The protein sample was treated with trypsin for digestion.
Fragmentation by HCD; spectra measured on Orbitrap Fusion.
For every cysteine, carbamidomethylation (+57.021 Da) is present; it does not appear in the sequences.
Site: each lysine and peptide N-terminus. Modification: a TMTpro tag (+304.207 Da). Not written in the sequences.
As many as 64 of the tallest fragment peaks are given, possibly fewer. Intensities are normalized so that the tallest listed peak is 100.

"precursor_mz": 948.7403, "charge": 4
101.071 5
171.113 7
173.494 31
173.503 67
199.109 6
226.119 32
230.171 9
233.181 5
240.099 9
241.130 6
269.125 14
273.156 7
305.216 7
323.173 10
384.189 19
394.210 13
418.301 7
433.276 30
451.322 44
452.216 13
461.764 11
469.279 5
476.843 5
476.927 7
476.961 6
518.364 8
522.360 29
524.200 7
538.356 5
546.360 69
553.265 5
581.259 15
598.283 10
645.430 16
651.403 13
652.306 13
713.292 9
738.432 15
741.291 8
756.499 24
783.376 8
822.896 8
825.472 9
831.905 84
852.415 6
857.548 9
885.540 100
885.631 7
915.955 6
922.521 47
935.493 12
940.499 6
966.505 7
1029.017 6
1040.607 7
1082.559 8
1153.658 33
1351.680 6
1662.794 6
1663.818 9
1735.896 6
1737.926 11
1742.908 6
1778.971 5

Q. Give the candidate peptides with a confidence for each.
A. QLPLEPGNPTGQISPQPAPPQEECPSSEAK (0.99)

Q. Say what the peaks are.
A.
* 101.071 = Imm-Q
* 171.113 = internal PT-CO
* 199.109 = internal PT
* 226.119 = internal PQ
* 269.125 = internal PGN
* 305.216 = tag ion
* 323.173 = internal PQP
* 384.189 = internal PTGQ
* 394.210 = internal PQPA
* 433.276 = b1
* 451.322 = y1
* 452.216 = internal PPQE
* 461.764 = y6 2+
* 518.364 = a2
* 522.360 = y2
* 546.360 = b2
* 581.259 = internal PPQEE
* 651.403 = y3
* 738.432 = y4
* 741.291 = internal PPQEEC
* 756.499 = b4
* 783.376 = y11 2+
* 822.896 = y12-H2O 2+
* 825.472 = y5
* 831.905 = y12 2+
* 857.548 = a5
* 885.540 = b5
* 915.955 = y14 2+
* 922.521 = y6
* 1082.559 = y7
* 1153.658 = b8
* 1662.794 = y12

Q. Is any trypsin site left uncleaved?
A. Zero missed sites.

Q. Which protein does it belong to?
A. MAP7 domain-containing protein 1 (Map7d1, A2AJI0), residues 65 to 94.